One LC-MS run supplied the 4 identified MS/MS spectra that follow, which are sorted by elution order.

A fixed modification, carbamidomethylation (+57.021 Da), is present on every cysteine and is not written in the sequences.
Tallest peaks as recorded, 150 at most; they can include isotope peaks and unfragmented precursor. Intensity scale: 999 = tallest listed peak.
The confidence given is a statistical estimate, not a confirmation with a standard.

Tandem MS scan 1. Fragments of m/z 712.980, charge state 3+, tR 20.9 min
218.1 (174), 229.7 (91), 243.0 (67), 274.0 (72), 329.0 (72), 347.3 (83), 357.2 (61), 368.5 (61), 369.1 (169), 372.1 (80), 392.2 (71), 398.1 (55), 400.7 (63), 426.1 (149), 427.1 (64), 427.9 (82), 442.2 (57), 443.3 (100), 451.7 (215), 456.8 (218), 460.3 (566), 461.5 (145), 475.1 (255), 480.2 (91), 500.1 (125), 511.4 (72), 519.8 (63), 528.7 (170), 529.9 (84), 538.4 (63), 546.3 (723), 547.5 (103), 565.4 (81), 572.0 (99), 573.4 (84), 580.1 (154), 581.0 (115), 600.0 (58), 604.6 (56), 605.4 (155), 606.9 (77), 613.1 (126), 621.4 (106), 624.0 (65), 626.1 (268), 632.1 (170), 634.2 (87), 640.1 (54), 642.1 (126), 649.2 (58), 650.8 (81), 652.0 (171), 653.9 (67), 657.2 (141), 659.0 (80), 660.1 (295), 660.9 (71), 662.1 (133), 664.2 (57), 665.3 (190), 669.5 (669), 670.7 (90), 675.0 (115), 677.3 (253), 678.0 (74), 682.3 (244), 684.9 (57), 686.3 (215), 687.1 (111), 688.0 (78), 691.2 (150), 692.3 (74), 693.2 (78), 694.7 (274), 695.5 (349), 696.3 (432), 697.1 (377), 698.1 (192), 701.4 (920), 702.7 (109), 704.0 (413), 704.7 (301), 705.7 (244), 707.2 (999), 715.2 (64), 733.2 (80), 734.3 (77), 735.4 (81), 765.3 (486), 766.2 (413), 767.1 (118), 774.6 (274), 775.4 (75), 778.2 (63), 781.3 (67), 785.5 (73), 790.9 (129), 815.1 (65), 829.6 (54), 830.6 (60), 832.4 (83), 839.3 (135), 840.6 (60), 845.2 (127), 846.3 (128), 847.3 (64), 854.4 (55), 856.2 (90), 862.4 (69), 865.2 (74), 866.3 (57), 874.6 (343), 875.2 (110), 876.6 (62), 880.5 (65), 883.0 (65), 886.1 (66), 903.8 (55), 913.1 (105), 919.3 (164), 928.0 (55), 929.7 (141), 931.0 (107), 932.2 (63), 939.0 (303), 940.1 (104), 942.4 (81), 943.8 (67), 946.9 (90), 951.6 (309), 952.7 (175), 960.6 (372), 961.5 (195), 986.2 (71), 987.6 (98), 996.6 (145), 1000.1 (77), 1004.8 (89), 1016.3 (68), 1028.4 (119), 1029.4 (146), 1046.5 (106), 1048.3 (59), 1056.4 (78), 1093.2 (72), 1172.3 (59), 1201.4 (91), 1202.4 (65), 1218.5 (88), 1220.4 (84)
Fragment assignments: y2 +AK 218.1 | y3 +E 347.3 | y4 +K 475.1 | y6 +EE 733.2 | y7 +E 862.4 | y8 +G 919.3 | y8 2+ 460.3 | y10 2+ +GD 546.3 | y14 2+ 774.6 | y16 2+ +AE 874.6 | y17 2+ +E 939.0 | y18 2+ +M 1004.8 | b7 832.4 | b9 +VD 1046.5 | b11 +GD 1218.5 | b13 2+ +GE 702.7 | b17 2+ 960.6 | b2-H2O 243.0 | b3-H2O 372.1 | b17-H2O 2+ 951.6 | precursor-H2O 3+ 707.2
Rank 1: EMEAEKNVDGDGEEEKEAK, 99%
Calculated mass: 2135.9165 Da; Share of listed intensity explained: 24%; Bond coverage: 12 of 18; Order not shown by the fragments: A4-E5, K6-N7, V8-D9, G10-D11, A18-K19

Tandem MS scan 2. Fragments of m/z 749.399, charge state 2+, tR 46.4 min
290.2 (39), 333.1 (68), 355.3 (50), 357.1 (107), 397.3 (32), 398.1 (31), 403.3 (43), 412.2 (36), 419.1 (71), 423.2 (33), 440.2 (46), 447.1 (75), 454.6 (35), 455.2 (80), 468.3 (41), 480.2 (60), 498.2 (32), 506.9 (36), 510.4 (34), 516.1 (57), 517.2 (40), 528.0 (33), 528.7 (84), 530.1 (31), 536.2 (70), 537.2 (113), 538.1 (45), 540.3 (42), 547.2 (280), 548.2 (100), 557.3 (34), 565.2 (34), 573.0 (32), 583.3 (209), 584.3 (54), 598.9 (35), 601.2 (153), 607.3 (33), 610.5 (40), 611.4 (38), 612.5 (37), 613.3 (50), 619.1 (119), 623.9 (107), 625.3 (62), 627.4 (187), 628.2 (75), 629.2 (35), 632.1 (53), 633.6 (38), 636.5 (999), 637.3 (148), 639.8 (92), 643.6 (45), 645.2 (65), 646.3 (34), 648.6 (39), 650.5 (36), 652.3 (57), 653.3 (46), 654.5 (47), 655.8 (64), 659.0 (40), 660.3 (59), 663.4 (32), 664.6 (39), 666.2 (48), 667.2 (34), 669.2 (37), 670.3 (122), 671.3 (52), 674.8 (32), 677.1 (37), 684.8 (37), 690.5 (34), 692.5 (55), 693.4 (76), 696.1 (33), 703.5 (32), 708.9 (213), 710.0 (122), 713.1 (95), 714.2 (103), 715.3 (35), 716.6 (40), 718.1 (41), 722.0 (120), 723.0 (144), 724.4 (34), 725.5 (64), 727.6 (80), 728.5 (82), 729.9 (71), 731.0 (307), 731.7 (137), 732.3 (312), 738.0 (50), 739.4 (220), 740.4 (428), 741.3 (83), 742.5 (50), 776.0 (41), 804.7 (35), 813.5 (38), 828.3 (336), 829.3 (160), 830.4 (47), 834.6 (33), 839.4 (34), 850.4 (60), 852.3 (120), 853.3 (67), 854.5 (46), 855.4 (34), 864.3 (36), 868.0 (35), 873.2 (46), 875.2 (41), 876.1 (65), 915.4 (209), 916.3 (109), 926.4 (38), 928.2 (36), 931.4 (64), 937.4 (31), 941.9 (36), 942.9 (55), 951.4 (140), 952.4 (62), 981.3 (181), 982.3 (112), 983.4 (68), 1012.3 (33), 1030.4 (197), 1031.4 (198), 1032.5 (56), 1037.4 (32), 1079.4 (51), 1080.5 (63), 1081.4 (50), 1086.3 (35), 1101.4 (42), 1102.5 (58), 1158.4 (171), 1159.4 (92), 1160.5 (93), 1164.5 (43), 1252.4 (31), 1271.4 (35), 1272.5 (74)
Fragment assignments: y3 +EDR 419.1 | y4 +Q 547.2 | y5 +I 660.3 | y7 +PA 828.3 | y8 +S 915.4 | y9 +D 1030.4 | y10 +A 1101.4 | y11 +G 1158.4 | y12 2+ +L 636.5 | b4 397.3 | b5 +A 468.3 | b6 +D 583.3 | b7 +S 670.3 | b10 +PAI 951.4 | b11 +Q 1079.4 | y4-NH3 530.1 | y6-NH3 714.2 | y12-H2O 2+ 627.4 | b7-H2O 652.3 | a5 440.2 | precursor-H2O 2+ 740.4 | y4 isotope 548.2 | b6 isotope 584.3 | b7 isotope 671.3 | y6-NH3 isotope 715.3 | y7 isotope 829.3 | y8 isotope 916.3 | b10 isotope 952.4 | y11 isotope 1159.4
Rank 1: LILGADSPAIQEDR, 99%
Calculated mass: 1496.7835 Da; Share of listed intensity explained: 36%; Bond coverage: 9 of 13; Order not shown by the fragments: P8-A9, E12-R14

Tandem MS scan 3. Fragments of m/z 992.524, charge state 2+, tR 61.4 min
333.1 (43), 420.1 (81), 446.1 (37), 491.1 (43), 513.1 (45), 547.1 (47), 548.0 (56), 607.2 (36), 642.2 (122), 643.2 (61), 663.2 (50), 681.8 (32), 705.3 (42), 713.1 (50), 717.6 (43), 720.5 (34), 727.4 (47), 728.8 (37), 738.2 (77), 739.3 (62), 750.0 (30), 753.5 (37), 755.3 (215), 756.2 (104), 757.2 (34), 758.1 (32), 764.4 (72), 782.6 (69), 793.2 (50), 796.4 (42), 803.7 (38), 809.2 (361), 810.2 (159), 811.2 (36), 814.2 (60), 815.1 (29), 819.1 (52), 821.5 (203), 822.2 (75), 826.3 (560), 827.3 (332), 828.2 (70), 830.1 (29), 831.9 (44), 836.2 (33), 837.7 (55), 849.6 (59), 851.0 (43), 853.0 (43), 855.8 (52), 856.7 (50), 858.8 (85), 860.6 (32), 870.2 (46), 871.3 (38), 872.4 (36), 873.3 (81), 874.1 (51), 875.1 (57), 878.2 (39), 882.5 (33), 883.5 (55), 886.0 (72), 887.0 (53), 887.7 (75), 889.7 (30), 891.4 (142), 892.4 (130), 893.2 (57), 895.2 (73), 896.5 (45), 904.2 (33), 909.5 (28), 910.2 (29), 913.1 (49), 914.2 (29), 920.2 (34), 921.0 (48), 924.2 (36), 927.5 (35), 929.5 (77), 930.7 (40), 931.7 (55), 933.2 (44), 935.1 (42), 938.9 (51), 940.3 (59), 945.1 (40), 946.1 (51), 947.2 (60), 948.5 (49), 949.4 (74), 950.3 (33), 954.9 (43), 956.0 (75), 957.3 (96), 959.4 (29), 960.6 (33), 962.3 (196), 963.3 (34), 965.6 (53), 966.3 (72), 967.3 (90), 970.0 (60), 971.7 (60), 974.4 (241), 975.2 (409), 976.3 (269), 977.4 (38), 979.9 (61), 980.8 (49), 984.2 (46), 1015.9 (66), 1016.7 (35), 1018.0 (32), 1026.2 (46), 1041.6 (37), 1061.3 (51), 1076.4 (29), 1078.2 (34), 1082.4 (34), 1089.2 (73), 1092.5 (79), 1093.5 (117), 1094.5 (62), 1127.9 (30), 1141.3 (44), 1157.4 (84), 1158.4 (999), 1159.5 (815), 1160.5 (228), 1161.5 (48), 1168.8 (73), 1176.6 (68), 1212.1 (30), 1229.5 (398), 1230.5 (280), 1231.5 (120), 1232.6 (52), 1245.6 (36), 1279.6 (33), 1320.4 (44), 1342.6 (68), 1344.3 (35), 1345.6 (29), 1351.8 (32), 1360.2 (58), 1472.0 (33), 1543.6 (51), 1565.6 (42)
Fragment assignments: y3 +GTR 333.1 | y4 +S 420.1 | y5 +A 491.1 | y7 +TL 705.3 | y9 +GE 891.4 | y12 +PGL 1158.4 | y13 +A 1229.5 | y14 +I 1342.6 | b5 513.1 | b6 +E 642.2 | b7 +I 755.3 | b8 +A 826.3 | b11 +PGL 1093.5 | b13 +GE 1279.6 | y9-H2O 873.3 | b7-NH3 738.2 | b8-NH3 809.2 | b10-H2O 962.3 | b6 isotope 643.2 | b7 isotope 756.2 | b8-NH3 isotope 810.2 | b8 isotope 827.3 | y9-H2O isotope 874.1 | b11 isotope 1094.5 | y12 isotope 1159.5 | y13 isotope 1230.5
Rank 1: NVVEAEIAPGLGETLASGTR, 99%
Calculated mass: 1983.0273 Da; Share of listed intensity explained: 43%; Bond coverage: 9 of 19; Order not shown by the fragments: N1-A5, P9-L11, G12-E13, T14-L15, G18-R20

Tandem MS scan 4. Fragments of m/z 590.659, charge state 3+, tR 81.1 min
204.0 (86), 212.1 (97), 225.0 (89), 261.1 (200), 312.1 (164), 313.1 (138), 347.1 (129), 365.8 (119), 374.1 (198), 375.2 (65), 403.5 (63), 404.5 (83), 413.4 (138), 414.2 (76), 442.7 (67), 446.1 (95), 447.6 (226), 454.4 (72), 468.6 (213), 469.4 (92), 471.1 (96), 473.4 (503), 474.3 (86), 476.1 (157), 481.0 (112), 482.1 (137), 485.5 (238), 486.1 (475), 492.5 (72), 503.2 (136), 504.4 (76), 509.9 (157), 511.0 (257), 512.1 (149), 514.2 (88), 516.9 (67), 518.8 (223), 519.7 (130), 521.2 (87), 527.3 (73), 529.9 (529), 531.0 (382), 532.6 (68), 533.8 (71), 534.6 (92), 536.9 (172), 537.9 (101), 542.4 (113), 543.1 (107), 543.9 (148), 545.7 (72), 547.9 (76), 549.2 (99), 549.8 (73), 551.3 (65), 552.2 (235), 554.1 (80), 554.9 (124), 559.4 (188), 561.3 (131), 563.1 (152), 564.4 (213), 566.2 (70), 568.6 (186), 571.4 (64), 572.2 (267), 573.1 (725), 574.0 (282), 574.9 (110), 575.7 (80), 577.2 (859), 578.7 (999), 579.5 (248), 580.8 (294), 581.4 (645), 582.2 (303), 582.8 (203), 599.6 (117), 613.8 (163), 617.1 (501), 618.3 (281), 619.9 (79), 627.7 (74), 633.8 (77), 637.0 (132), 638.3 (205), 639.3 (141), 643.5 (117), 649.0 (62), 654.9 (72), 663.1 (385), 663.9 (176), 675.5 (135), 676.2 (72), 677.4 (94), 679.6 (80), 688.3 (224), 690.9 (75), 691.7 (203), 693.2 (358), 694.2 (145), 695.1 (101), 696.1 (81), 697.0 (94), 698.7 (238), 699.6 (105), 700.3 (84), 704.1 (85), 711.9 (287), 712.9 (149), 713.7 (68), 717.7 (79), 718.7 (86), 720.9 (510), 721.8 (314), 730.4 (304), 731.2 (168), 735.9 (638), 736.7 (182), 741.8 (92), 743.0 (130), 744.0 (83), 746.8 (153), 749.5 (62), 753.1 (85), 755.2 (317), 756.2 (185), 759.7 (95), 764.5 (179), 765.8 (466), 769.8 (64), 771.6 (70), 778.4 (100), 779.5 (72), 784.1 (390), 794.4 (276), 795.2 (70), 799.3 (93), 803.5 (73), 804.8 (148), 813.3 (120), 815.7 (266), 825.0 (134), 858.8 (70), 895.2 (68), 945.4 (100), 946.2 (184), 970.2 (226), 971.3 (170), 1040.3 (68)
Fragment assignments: y2 +GK 204.0 | y3 +G 261.1 | y5 +EI 503.2 | y6 +N 617.1 | y7 +L 730.4 | y9 +SQ 945.4 | y9 2+ 473.4 | y10 2+ +L 529.9 | y12 2+ +TL 637.0 | y14 2+ +PA 720.9 | y15 2+ +S 764.5 | b8 2+ 413.4 | b11 2+ +SQL 577.2 | b15 2+ 784.1 | y7 isotope 731.2
Rank 1: ELSPATLLSQLNEIGGK, 99%
Calculated mass: 1768.9571 Da; Share of listed intensity explained: 18%; Bond coverage: 10 of 16; Order not shown by the fragments: E1-L2, P4-A5, T6-L7, S9-Q10, E13-I14, G16-K17

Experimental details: Digested with trypsin. Fragmented by CID. Fragment m/z values are accurate only to about 0.5.